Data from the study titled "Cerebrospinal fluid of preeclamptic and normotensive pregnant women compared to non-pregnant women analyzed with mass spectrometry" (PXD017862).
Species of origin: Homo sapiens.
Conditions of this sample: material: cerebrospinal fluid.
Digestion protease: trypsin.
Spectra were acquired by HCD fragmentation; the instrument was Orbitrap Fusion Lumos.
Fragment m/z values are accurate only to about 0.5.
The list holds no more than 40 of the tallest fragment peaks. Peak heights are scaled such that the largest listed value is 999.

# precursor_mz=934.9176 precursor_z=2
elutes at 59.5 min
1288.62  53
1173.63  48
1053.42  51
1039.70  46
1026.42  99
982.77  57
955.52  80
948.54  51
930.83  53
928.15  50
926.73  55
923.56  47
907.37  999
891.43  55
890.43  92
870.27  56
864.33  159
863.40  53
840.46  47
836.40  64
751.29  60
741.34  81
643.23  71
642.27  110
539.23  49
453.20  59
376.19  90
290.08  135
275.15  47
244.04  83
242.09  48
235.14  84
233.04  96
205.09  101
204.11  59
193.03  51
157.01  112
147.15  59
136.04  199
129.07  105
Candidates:
1) TMGYQDFADVVCYTQK	99%
Modified residues: none
Chemical formula: C82H121N19O27S2
Monoisotopic mass: 1867.8121 Da
Mass error: +4.6 ppm
Bonds covered: 14 of 15
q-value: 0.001
Taxon: Homo sapiens
Residues the ladder does not order: T1-M2
Labelled peaks: 147.15: y1; 275.15: y2; 376.19: y3; 539.23: y4; 642.27: y5; 741.34: y6; 840.46: y7; 955.52: y8; 1026.42: y9; 1173.63: y10; 1288.62: y11; 233.04: b2; 290.08: b3; 453.20: b4; 129.07: y1-H2O; 205.09: a2; 136.04: immonium Y